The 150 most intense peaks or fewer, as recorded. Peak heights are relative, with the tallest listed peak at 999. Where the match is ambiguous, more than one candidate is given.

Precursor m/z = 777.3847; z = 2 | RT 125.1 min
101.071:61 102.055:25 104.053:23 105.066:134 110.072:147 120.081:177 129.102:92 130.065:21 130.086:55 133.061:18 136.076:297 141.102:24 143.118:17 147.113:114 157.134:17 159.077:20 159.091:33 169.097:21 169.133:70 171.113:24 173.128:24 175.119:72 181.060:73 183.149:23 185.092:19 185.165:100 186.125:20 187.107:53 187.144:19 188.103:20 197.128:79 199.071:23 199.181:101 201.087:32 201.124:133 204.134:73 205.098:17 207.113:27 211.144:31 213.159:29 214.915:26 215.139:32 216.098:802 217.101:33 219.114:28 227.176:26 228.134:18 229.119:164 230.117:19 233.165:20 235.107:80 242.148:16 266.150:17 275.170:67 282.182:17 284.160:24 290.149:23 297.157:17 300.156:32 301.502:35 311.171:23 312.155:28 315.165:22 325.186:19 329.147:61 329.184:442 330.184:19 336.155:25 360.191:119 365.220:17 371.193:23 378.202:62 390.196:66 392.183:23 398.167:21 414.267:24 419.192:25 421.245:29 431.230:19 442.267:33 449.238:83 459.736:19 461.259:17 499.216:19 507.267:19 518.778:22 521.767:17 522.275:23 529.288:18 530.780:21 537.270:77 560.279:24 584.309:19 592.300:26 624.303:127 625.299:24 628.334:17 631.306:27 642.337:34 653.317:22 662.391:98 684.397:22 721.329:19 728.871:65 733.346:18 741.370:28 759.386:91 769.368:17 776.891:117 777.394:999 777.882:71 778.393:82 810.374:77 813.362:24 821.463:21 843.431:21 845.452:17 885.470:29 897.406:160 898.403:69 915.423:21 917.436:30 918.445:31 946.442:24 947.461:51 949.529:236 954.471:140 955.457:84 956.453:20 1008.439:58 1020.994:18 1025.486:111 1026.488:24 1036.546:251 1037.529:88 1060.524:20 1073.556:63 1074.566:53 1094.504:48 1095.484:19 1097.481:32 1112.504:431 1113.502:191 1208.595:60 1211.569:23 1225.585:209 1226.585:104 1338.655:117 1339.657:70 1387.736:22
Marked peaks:
  101.07 imm(Q)
  120.08 imm(F)
  129.10 y1-H2O
  130.09 y1-NH3
  147.11 y1
  159.09 imm(W)
  173.13 int(IS-CO)
  186.13 y2-H2O
  187.11 y2-NH3
  188.10 a2
  199.07 b2-NH3
  199.18 int(LI-CO)
  201.12 int(IS)
  204.13 y2
  207.11 int(SF-CO)
  216.10 b2
  217.10 b2 M+1
  227.18 int(LI)
  235.11 int(SF)
  275.17 y3
  311.17 b3-H2O
  312.16 b3-NH3
  329.18 b3
  330.18 b3 M+1
  390.20 y4
  442.27 b4
  537.27 y5
  624.30 y6
  810.37 y7
  897.41 y8
  898.40 y8 M+1
  1008.44 y9-NH3
  1025.49 y9
  1026.49 y9 M+1
  1094.50 y10-H2O
  1095.48 y10-NH3
  1112.50 y10
  1113.50 y10 M+1
  1225.59 y11
  1226.59 y11 M+1
  1338.66 y12
  1339.66 y12 M+1
Peptide: SQLISQSWSFDAGK
Assignment confidence: near certain
Alternative assignments: none in contention
Mods: none
Chemical formula: C69H104N18O23
Error: +1.7 ppm
Intensity explained: 44%
Cleavages seen: 12 of 13
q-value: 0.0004
Protein's organism: Gallus gallus
Measured neutral mass: 1552.755 Da
Stretches of unproven order: S1-Q2

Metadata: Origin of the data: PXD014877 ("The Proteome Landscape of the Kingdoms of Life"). Sample details: organism: Gallus gallus; fraction: high-pH fraction 7. Digestion was done with trypsin. Spectra were acquired by HCD fragmentation; the instrument was Q Exactive.